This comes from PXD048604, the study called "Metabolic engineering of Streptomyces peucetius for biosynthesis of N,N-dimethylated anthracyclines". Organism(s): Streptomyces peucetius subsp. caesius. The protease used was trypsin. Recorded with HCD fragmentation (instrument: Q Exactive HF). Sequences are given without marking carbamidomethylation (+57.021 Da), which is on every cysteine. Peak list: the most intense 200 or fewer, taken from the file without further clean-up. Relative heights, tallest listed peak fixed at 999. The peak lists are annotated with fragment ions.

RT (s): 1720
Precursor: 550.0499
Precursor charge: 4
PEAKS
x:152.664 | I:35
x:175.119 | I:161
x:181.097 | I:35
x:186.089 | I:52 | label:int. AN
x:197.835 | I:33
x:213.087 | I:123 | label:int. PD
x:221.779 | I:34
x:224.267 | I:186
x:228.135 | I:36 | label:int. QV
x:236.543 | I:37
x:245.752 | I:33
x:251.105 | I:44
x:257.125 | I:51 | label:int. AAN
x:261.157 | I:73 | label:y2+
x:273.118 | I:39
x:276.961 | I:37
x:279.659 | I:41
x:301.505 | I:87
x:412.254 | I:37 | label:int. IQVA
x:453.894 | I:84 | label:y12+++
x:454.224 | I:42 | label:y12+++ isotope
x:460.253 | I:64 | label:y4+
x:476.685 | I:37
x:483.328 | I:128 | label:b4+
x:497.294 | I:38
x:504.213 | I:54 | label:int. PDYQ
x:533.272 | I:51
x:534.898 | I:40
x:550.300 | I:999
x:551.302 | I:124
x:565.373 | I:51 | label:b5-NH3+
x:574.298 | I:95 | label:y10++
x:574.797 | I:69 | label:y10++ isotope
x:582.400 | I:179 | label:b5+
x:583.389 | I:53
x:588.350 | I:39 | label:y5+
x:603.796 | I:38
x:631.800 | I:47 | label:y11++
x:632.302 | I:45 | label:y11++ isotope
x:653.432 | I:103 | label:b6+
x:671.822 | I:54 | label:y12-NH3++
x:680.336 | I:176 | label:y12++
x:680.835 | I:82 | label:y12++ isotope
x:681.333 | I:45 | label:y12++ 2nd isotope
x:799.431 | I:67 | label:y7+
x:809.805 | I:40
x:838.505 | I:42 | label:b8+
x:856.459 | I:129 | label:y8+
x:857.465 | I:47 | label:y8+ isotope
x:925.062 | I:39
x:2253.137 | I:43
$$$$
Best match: KLIQVAANPDYQGPNKAQNK
How sure: 99%
Modifications: none
Explained intensity: 47%
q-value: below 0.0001
Precursor neutral mass: 2196.170 Da
Residues the ladder does not order: K1-Q4, A7-N8, Y11-Q12, P14-N15, A17-Q18, N19-K20